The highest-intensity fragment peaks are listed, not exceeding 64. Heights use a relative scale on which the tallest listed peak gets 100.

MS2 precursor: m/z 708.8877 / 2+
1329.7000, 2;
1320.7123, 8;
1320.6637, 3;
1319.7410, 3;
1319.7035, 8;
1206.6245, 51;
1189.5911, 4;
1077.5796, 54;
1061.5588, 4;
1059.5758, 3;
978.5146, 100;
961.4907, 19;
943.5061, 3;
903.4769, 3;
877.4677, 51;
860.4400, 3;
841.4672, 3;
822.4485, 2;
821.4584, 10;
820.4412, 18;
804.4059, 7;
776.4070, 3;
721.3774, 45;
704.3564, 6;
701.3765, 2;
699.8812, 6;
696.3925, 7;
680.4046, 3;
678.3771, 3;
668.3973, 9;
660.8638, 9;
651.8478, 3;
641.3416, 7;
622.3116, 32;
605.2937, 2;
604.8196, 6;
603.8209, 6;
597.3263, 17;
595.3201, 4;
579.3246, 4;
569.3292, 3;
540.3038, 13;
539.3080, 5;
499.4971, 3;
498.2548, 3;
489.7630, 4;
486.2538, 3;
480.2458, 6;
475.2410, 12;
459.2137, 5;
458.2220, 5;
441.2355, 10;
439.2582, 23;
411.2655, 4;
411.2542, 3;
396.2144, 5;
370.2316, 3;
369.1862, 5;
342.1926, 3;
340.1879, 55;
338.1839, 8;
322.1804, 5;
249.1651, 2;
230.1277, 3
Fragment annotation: y2 +YR at 338.1839, y3 +H at 475.2410, y4 +F at 622.3116, y5 +V at 721.3774, y6 +V at 820.4412, y7 +G at 877.4677, y8 +T at 978.5146, y8(2+) at 489.7630, y9 +V at 1077.5796, y10 +E at 1206.6245, y10(2+) at 603.8209, y11 +L at 1319.7035, b3 +PLE at 340.1879, b4 +V at 439.2582, b5 +T at 540.3038, b6 +G at 597.3263, b7 +V at 696.3925, y3-NH3 at 458.2220, y4-NH3 at 605.2937, y5-NH3 at 704.3564, y7-NH3 at 860.4400, y8-NH3 at 961.4907, y9-H2O at 1059.5758, y10-NH3 at 1189.5911, y11-NH3(2+) at 651.8478, b3-H2O at 322.1804, b6-H2O at 579.3246, b7-H2O at 678.3771, b10-H2O at 1061.5588, a6 at 569.3292, a7 at 668.3973, precursor-H2O(2+) at 699.8812, y11+i at 1320.7123
Putative peptide: PLEVTGVVFHYR
P(correct): 99%
PTMs: none
Monoisotopic mass: 1415.7561 Da
Matched intensity: 82%
Bond coverage: 10 of 11
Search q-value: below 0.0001
From protein: Neurocan core protein (NCAN, O14594)
Residues: 154-165
Observed mass: 1415.761 Da
Specificity: one end was not made by the enzyme
Residues whose order the peaks leave open: Y11-R12

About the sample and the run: The sample comes from Homo sapiens. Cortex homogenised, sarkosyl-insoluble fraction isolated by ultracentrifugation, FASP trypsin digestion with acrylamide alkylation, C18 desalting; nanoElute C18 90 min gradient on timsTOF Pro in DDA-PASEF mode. Sample conditions: material: cerebral cortex; clinical group: chronic traumatic encephalopathy; extract: sarkosyl-insoluble fraction. Proteins were cut into peptides with trypsin. Instrument used: timsTOF Pro.